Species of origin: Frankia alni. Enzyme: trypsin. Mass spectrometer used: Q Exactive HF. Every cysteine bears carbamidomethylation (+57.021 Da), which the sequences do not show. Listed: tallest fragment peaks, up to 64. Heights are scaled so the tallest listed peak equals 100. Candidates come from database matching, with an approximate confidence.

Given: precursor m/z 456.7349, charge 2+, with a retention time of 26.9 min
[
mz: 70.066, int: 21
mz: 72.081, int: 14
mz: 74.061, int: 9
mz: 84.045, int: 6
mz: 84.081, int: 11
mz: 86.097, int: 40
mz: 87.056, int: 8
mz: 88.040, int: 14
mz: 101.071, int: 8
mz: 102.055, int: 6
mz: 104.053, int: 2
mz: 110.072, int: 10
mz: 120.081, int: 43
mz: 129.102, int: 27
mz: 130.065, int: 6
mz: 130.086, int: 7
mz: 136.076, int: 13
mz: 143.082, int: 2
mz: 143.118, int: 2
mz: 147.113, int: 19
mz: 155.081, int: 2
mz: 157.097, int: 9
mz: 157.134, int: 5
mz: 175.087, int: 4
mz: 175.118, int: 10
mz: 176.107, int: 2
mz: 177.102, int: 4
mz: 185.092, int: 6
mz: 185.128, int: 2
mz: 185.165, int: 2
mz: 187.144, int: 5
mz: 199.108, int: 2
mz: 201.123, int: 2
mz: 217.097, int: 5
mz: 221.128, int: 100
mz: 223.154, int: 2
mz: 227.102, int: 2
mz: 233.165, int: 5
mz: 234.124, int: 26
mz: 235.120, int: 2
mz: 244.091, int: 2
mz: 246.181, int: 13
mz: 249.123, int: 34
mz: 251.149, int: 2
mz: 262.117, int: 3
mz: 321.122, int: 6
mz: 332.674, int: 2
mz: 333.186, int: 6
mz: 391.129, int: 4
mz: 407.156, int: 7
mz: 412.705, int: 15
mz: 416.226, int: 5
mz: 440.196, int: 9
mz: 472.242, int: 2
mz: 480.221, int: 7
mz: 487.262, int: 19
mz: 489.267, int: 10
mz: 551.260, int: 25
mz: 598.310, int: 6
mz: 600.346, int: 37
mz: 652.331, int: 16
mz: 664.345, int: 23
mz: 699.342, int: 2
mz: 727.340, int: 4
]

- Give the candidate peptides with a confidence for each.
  {"TFLAM[Oxidation]ASR": "95%"}

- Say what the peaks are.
  a1 74.06, imm L/I 86.10, imm M 104.05, imm F 120.08, internal-LA-28 157.13, y1 175.12, internal-LA 185.13, a2 221.13, b2 249.12, y6^2 332.67, y3 333.19, y4-64 416.23, y4 480.22, y5-64 487.26, y5 551.26, y6-64 600.35, y6 664.35

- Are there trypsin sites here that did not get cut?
  It has none.

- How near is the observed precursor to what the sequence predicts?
  m/z (calc) = 456.7340; error = +1.9 ppm.

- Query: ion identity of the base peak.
  What appears at m/z 221.128 is a2, namely the first 2 residues (TF), charge 1+, minus CO.